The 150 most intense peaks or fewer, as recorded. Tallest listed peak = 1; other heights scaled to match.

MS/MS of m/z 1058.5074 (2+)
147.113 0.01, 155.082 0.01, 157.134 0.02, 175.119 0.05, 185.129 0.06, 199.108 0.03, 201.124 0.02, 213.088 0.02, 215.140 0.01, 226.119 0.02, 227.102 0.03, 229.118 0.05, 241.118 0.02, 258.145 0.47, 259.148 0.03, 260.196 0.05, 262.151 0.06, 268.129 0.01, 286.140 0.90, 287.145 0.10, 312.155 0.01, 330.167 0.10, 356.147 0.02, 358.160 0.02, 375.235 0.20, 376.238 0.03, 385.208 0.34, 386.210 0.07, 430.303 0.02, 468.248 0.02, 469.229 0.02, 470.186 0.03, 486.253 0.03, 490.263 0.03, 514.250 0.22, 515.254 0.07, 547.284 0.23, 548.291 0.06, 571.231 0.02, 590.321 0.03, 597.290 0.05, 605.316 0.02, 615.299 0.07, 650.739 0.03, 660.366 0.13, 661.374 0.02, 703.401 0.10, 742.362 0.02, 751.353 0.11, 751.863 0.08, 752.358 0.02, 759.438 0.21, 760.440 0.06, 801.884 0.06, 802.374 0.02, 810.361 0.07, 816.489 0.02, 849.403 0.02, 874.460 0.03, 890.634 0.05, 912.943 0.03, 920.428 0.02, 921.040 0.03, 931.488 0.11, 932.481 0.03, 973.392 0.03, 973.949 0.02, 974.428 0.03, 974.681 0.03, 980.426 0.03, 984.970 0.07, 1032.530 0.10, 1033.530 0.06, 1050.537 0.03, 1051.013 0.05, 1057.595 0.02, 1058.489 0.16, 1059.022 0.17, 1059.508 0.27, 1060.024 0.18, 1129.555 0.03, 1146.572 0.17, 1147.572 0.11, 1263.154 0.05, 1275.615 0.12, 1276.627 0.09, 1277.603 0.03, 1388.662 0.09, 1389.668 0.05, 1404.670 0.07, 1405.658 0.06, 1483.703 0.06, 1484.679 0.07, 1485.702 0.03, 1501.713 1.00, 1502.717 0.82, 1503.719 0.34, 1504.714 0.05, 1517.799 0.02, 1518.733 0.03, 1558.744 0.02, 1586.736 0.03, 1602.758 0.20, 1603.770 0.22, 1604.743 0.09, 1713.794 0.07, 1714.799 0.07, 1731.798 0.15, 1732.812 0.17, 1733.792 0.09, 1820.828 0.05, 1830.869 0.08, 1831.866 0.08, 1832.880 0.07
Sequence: (+57.02)-VEVETPEENTGDVIGDLSR (uncertain); else VE(+57.02)VETPEENTGDVIGDLSR (outside chance)
Neutral mass: 2115.000 Da
Assigned peaks under the best match: 1501.713 is y14, 286.140 is b2, 1502.717 is y14 M+1, 258.145 is a2, 385.208 is b3, 1503.719 is y14 M+2, 547.284 is y5, 1603.770 is y15 M+1, 514.250 is b4, 759.438 is y7, 1602.758 is y15, 375.235 is y3, 1732.812 is y16 M+1, 1146.572 is y11, 1731.798 is y16, 660.366 is y6, 1275.615 is y12, 931.488 is y9, 1147.572 is y11 M+1, 751.353 is y14^2+, 287.145 is b2 M+1, 330.167 is int. VET, 1032.530 is y10, 1276.627 is y12 M+1, 1831.866 is y17 M+1, 1830.869 is y17, 1713.794 is y16-H2O, 615.299 is b5, 1404.670 is y13, 1484.679 is y14-NH3, 386.210 is b3 M+1, 515.254 is b4 M+1, 1714.799 is y16-H2O M+1, 1832.880 is y17 M+2, 1483.703 is y14-H2O, 548.291 is y5 M+1, 262.151 is y2, 1033.530 is y10 M+1, 801.884 is y15^2+, 760.440 is y7 M+1, 597.290 is b5-H2O, 229.118 is int. EV, 1504.714 is y14 M+3, 175.119 is y1, 874.460 is y8, 227.102 is int. PE, 259.148 is a2 M+1, 490.263 is y4, 486.253 is a4, 1129.555 is y11-NH3, 376.238 is y3 M+1, 470.186 is int. PEEN, 199.108 is int. TP, 661.374 is y6 M+1, 356.147 is int. PEE, 742.362 is y14-H2O^2+, 201.124 is int. LS, 358.160 is int. EVE, 312.155 is int. VET-H2O, 268.129 is b2-H2O

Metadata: Digestion of the proteins employed trypsin. The spectra come from Q Exactive HF, and fragmentation was by HCD.